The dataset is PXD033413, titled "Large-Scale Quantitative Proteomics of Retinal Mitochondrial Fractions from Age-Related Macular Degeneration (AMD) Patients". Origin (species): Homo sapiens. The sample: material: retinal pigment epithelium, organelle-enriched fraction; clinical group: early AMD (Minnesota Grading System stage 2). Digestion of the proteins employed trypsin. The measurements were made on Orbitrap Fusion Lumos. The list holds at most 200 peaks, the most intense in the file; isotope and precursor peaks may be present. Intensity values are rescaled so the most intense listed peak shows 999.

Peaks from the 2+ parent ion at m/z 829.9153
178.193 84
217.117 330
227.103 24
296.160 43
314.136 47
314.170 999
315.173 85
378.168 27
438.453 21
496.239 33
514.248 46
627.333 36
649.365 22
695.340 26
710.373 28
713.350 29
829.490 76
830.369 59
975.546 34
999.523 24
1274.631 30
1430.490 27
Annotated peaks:
mz,ion
217.117,y2 +PT
314.170,y3 +P
713.350,b8
1274.631,b13
296.160,y3-H2O
695.340,b8-H2O
227.103,int PE
314.136,int PES
378.168,int TFE
514.248,int PESSL
627.333,int PESSLI
315.173,y3+i
First choice: GAAPESSLITFEAAPPT - strong, 90%
Formula: C74H115N17O26; Precursor error: -2.3 ppm; Explained intensity: 81%; Backbone bonds with an ion: 4 of 16; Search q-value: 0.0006; Protein: Transmembrane protein 115 (TMEM115, Q12893); Residues: 334-350; Residues the ladder does not order: G1-L8, I9-A13, P16-T17